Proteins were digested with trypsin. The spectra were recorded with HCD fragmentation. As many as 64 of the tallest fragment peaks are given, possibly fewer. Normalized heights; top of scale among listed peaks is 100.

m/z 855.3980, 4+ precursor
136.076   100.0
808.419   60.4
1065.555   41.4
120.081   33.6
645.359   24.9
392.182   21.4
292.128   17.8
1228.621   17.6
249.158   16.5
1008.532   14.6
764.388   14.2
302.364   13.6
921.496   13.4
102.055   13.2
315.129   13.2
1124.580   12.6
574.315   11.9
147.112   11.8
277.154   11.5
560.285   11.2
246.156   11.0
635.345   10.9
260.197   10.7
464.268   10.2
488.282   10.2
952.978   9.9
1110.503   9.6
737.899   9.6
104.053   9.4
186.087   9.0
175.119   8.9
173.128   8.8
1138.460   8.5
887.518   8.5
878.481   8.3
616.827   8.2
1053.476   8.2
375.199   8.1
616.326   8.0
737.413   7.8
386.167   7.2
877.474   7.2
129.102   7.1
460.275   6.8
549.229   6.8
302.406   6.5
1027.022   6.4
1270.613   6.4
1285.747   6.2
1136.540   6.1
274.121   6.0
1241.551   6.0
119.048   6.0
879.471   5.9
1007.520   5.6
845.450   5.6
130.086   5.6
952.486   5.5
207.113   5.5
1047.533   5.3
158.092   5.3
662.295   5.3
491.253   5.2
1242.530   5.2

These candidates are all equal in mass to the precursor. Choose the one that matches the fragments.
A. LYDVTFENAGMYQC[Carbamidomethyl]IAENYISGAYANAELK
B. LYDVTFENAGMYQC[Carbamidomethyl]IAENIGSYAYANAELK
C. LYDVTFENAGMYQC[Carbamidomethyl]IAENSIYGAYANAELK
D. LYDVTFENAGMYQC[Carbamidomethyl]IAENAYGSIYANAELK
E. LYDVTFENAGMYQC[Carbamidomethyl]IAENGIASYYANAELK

LYDVTFENAGMYQC[Carbamidomethyl]IAENAYGSIYANAELK, candidate D. For the b and y ions, the match counts are 13 for A, 13 for B, 13 for C, 16 for D and 12 for E.

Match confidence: confident, 99%
Explained peaks:
147.112,y1
260.197,y2
460.275,y4
574.315,y5
645.359,y6
808.419,y7
921.496,y8
1008.532,y9
1065.555,y10
1228.621,y11
277.154,b2
392.182,b3
491.253,b4
1053.476,b9
1110.503,b10
1241.551,b11
129.102,y1-H2O
130.086,y1-NH3
1047.533,y10-H2O
249.158,a2
158.092,int. NA-CO
186.087,int. NA
274.121,int. C[Carbamidomethyl]I
292.128,int. YQ
315.129,int. ENA
386.167,int. AENA
102.055,imm. E
104.053,imm. M
120.081,imm. F
136.076,imm. Y